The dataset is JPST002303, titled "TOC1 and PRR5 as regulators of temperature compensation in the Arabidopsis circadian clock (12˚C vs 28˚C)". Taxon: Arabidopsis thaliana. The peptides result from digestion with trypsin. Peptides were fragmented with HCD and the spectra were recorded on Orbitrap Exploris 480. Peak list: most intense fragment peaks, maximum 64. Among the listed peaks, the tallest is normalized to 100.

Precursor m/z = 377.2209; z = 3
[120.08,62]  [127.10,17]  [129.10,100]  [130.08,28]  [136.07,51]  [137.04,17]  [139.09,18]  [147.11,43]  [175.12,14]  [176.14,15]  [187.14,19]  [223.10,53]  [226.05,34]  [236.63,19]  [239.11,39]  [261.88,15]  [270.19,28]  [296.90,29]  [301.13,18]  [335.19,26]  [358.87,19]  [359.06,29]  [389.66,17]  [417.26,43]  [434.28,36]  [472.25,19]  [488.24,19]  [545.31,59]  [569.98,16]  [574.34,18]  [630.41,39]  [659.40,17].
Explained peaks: 147.11 -> y1, 335.19 -> y3, 472.25 -> y4, 236.63 -> y4^2, 270.19 -> b2, 417.26 -> b3, 545.31 -> b4, 129.10 -> y1-H2O, 130.08 -> y1-NH3, 120.08 -> F immonium
Possible peptides: {"RIFQIHTSK": "99%"}
Modifications: none
Formula: C51H84N16O13
Mass error: +0.4 ppm